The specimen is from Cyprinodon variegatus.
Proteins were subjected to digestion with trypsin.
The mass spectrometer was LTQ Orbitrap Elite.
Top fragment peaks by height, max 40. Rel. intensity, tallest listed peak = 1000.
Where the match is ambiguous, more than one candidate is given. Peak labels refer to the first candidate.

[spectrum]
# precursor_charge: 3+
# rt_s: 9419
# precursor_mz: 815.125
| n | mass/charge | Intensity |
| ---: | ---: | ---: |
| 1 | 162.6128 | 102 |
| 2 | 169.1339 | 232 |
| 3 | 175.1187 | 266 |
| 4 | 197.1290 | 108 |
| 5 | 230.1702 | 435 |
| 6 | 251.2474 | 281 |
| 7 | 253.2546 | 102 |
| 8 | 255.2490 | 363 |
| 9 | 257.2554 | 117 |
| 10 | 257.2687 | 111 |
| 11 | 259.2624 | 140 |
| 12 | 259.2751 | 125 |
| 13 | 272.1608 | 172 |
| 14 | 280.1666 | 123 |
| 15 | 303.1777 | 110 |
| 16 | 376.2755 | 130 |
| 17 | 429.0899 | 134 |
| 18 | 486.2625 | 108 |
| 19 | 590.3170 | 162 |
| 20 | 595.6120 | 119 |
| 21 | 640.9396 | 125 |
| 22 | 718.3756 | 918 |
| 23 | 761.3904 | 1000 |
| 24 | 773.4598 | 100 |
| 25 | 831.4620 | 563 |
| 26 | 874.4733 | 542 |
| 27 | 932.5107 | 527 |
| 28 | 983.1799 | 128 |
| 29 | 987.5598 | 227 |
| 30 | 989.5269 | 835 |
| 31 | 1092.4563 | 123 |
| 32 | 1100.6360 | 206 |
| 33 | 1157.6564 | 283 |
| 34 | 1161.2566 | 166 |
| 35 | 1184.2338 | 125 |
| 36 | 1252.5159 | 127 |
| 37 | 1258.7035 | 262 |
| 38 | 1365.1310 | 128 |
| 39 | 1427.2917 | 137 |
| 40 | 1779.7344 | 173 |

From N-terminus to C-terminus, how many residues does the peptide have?
21 residues.

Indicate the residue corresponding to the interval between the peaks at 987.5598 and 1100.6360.
The gap equals 113.0762 and corresponds to leucine or isoleucine (L/I), which has a residue mass of 113.0841.

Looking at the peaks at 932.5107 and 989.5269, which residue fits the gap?
Spacing 57.0162 -> glycine (G), residue mass 57.0215.

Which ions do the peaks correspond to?
175.1187 y1, 303.1777 y2, 761.3904 y7, 874.4733 y8, 987.5598 y9, 1100.6360 y10, 1157.6564 y11, 1258.7035 y12, 590.3170 b3, 718.3756 b4, 831.4620 b5, 932.5107 b6, 989.5269 b7, 169.1339 internal PV-CO, 197.1290 internal PV, 272.1608 internal LTG, 230.1702 whole tag

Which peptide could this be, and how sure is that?
[TMT6plex]-LC[Carbamidomethyl]SQLTGPVTGLLIGQSSVQR (confidence 99%)

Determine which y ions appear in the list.
y1, y2, y7, y8, y9, y10, y11 and y12.

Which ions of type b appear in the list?
b3, b4, b5, b6 and b7.

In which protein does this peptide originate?
Protein odr-4 homolog (A0A3Q2EBJ9), residues 18 to 38.

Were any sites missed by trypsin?
No missed cleavages.